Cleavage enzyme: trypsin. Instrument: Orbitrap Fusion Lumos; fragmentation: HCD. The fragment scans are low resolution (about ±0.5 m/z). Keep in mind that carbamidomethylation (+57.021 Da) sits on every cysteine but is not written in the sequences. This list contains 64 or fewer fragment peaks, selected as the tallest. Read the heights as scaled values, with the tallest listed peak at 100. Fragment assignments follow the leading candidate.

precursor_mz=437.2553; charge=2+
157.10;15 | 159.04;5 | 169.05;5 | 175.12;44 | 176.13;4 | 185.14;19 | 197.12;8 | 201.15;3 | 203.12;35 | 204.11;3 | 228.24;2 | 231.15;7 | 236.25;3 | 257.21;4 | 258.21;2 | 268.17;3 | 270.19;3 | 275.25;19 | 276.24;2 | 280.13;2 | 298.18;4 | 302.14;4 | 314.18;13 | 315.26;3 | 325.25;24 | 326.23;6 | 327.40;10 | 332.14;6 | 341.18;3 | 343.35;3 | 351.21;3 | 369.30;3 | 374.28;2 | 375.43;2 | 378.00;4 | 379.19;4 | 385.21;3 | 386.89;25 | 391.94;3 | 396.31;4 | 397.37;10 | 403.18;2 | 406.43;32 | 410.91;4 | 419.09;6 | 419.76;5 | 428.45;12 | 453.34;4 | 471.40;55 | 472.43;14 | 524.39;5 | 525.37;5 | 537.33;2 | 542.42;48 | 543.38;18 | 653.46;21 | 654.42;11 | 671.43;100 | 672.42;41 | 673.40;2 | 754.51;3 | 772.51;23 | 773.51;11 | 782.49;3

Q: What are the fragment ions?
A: 275.25 y(2) +KK; 374.28 y(3) +V; 471.40 y(4) +P; 236.25 y(4)²⁺; 542.42 y(5) +A; 671.43 y(6) +E; 772.51 y(7) +T; 386.89 y(7)²⁺; 203.12 b(2) +TT; 332.14 b(3) +E; 403.18 b(4) +A; 257.21 y(2)-H2O; 453.34 y(4)-H2O; 524.39 y(5)-H2O; 653.46 y(6)-H2O; 327.40 y(6)-H2O²⁺; 754.51 y(7)-H2O; 185.14 b(2)-H2O; 314.18 b(3)-H2O; 385.21 b(4)-H2O; 175.12 a(2); 428.45 prec-H2O²⁺; 472.43 y(4) M+1; 543.38 y(5) M+1; 672.42 y(6) M+1; 773.51 y(7) M+1

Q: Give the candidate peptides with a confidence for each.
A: TTEAPVKK (0.99)

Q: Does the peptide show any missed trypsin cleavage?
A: 1, on the C-terminal side of K7.

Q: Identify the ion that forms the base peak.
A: The ion y(6) gives the peak at m/z 671.43; it corresponds to the last 6 residues (EAPVKK), charge 1+.